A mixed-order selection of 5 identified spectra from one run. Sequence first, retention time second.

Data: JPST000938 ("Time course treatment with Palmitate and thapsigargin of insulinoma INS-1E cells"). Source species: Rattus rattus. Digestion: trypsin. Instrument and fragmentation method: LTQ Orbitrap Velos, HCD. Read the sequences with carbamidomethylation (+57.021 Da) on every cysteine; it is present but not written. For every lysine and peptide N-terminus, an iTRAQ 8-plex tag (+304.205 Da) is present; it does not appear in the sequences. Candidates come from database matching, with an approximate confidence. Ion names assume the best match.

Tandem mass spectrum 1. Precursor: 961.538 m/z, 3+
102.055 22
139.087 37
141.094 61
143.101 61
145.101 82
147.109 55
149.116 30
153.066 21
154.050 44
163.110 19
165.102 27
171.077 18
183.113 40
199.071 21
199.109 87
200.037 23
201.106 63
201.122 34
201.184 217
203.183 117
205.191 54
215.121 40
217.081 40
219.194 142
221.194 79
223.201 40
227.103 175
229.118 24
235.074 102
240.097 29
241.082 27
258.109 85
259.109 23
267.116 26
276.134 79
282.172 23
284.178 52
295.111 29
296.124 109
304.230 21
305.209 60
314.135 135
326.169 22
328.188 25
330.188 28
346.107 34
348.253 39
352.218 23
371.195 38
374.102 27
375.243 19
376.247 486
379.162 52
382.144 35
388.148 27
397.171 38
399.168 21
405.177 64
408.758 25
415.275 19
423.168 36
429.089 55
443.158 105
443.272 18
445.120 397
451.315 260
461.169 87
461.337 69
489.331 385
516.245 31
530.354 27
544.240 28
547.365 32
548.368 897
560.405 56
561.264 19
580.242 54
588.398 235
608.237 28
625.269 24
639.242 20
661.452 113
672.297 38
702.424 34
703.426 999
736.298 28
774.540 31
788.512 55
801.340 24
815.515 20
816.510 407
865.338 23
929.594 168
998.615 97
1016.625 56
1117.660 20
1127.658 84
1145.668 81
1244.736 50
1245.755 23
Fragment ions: 703.43 (b4), 548.37 (y2), 376.25 (b1), 816.51 (b5), 489.33 (b2), 451.32 (y1), 588.40 (b3), 227.10 (PE internal), 929.59 (b6), 314.14 (PES internal), 661.45 (y3), 296.12 (PES-H2O internal), 235.07 (SM[Oxidation] internal), 998.62 (b7-H2O), 199.11 (PE-CO internal), 461.17 (PESM[Oxidation] internal), 258.11 (QE internal), 1127.66 (b8-H2O), 1145.67 (b8), 276.13 (FQ internal), 461.34 (a2), 405.18 (FQE internal), 305.21 (intact tag), 1016.63 (b7), 560.41 (a3), 788.51 (a5), 1244.74 (b9), 217.08 (SE internal), 183.11 (LS-H2O internal), 348.25 (a1), 371.20 (QEI internal), 423.17 (M[Oxidation]FQ internal), 382.14 (SM[Oxidation]F internal), 201.12 (LS internal), 774.54 (y4), 295.11 (M[Oxidation]F internal), 240.10 (QE-H2O internal), 736.30 (PESM[Oxidation]FQ internal), 608.24 (PESM[Oxidation]F internal), 530.35 (y2-H2O), 267.12 (M[Oxidation]F-CO internal), 328.19 (LVD internal), 229.12 (DI internal), 1245.76 (b9 isotope), 259.11 (QE internal isotope), 102.06 (imm E), 326.17 (EVP internal), 199.07 (SE-H2O internal), 1117.66 (a8)
Proposed peptides:
#1 ALVDILSEVPESM[Oxidation]FQEILPK (99%)
RT (min): 91.0

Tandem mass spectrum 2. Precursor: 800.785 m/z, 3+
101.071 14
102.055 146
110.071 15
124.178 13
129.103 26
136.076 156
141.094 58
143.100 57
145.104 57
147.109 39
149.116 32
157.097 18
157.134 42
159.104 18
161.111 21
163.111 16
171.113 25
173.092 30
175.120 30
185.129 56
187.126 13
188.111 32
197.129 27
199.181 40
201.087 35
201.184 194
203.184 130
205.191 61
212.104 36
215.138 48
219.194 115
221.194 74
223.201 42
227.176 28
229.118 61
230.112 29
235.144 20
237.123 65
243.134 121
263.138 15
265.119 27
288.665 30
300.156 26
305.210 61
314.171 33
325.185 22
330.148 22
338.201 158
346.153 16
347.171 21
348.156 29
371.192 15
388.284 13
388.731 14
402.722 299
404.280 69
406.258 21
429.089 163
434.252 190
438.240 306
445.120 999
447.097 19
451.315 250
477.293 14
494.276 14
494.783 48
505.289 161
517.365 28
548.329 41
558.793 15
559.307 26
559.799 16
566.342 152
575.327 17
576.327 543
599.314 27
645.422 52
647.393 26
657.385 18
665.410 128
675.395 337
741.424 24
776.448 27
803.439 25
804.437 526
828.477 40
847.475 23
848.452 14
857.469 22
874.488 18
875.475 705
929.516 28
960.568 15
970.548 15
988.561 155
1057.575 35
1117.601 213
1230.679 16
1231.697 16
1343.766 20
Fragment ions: 875.48 (b6), 576.33 (b3), 804.44 (b5), 675.40 (b4), 451.32 (y1), 1117.60 (b8), 434.25 (b1), 505.29 (b2), 136.08 (imm Y), 988.56 (b7), 566.34 (y2), 102.06 (imm E), 665.41 (y3), 243.13 (LE internal), 237.12 (TY-CO internal), 229.12 (VE internal), 305.21 (intact tag), 185.13 (AL internal), 215.14 (LE-CO internal), 157.13 (AL-CO internal), 548.33 (a3), 199.18 (LL-CO internal), 828.48 (y4), 212.10 (GAT-H2O internal), 1057.58 (y7), 201.09 (EA internal), 314.17 (EAL internal), 173.09 (AT internal), 230.11 (GAT internal), 929.52 (y5), 227.18 (LL internal), 265.12 (TY internal), 776.45 (a5), 647.39 (y3-H2O), 300.16 (AVE internal), 171.11 (AV internal), 847.48 (a6), 857.47 (b6-H2O), 406.26 (a1), 235.14 (YV-CO internal), 1343.77 (b10), 657.39 (b4-H2O), 1230.68 (b9), 1231.70 (b9 isotope), 371.19 (AAVE internal), 960.57 (a7), 970.55 (b7-H2O), 263.14 (YV internal), 477.29 (a2)
Proposed peptides:
#1 EAAVEALELLGATYVDK (99%)
RT (min): 88.6

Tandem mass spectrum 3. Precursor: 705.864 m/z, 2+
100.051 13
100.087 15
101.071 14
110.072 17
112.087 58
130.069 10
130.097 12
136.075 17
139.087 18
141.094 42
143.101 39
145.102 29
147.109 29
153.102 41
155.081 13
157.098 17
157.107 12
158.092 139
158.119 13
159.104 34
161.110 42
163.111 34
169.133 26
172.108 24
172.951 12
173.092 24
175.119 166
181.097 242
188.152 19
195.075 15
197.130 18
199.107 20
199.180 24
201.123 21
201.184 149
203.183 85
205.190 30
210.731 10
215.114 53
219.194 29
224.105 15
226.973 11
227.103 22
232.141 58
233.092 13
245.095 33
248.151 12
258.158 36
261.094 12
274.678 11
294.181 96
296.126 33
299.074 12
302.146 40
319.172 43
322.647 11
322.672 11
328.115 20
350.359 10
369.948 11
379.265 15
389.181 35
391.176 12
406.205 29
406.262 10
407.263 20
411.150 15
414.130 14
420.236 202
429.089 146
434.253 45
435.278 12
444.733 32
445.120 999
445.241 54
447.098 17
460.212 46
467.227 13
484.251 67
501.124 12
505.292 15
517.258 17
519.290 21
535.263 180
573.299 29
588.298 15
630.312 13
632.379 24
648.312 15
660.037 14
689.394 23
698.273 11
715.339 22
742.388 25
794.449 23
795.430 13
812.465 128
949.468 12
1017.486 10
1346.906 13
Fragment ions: 420.24 (b1), 535.26 (b2), 175.12 (y1), 158.09 (y1-NH3), 812.47 (y8-CH4SO), 232.14 (y2), 112.09 (imm R-NH3), 215.11 (y2-NH3), 319.17 (y3), 302.15 (y3-NH3), 389.18 (y4-NH3), 406.21 (y4), 632.38 (y6), 519.29 (y5), 517.26 (b2-H2O), 157.11 (y1-H2O)
Proposed peptides:
#1 DDPM[Oxidation]LLSSGR (99%)
RT (min): 37.0

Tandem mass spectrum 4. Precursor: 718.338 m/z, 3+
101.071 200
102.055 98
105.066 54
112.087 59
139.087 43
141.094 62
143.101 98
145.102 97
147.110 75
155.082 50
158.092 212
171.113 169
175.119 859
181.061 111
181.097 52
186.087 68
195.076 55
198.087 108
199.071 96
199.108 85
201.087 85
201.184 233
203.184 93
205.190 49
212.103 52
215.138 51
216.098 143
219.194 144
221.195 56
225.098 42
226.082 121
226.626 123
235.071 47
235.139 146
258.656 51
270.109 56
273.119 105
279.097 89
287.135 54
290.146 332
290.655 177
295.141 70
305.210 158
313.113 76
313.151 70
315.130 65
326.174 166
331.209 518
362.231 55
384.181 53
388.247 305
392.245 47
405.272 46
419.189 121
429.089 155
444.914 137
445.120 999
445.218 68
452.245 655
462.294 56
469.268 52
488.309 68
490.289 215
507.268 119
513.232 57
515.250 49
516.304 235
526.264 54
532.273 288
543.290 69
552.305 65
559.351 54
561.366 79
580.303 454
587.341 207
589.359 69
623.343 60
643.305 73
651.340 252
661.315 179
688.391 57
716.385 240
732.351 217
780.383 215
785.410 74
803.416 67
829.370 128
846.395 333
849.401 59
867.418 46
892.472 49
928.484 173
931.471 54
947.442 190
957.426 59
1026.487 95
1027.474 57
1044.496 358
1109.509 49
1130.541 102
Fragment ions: 175.12 (y1), 452.25 (b1), 580.30 (b2), 1044.50 (y9), 846.40 (y7), 290.15 (y2), 532.27 (y4), 651.34 (b3), 716.39 (b4-CH4SO), 516.30 (b2-CH4SO), 732.35 (y6), 780.38 (b4), 158.09 (y1-NH3), 587.34 (b3-CH4SO), 101.07 (imm Q), 947.44 (y8), 661.32 (y5), 305.21 (intact tag), 829.37 (y7-NH3), 419.19 (y3), 273.12 (y2-NH3), 102.06 (imm E), 1026.49 (y9-H2O), 643.31 (y5-H2O), 295.14 (NPT-H2O internal), 313.15 (NPT internal), 803.42 (b5-CH4SO), 315.13 (NAE internal), 623.34 (a3), 849.40 (b5-H2O), 112.09 (imm R-NH3), 513.23 (PTNAE internal), 1027.47 (y9-NH3), 287.14 (TNA internal), 931.47 (b6-CH4SO), 1109.51 (b7), 515.25 (y4-NH3), 867.42 (b5)
Proposed peptides:
#1 M[Oxidation]QAESQNPTNAELEDR (99%)
RT (min): 22.0

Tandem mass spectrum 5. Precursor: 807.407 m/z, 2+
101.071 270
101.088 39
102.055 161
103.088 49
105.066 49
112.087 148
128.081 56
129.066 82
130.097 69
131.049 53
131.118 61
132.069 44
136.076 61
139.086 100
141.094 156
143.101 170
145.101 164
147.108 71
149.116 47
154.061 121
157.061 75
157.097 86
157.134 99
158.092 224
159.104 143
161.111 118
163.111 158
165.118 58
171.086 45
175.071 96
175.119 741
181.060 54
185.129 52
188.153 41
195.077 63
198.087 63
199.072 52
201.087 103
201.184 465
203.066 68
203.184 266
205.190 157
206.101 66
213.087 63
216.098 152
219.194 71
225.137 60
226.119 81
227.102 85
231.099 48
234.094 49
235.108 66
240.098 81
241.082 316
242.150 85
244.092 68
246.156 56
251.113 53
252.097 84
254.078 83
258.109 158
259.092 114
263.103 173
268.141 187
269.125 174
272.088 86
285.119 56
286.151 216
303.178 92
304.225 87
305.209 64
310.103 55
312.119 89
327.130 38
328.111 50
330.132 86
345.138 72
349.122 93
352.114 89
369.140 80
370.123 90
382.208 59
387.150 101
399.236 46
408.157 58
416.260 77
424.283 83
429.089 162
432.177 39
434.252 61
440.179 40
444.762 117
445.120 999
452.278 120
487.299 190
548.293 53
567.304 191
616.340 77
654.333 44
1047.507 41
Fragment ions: 175.12 (y1), 101.07 (imm Q), 158.09 (y1-NH3), 286.15 (y2-NH3), 567.30 (b2), 487.30 (y4), 102.06 (imm E), 112.09 (imm R-NH3), 452.28 (b1), 303.18 (y2), 424.28 (a1), 616.34 (y5), 416.26 (y3), 305.21 (intact tag), 399.24 (y3-NH3), 654.33 (b3), 1047.51 (y9)
Proposed peptides:
#1 FDSSQEEALQR (99%)
RT (min): 44.3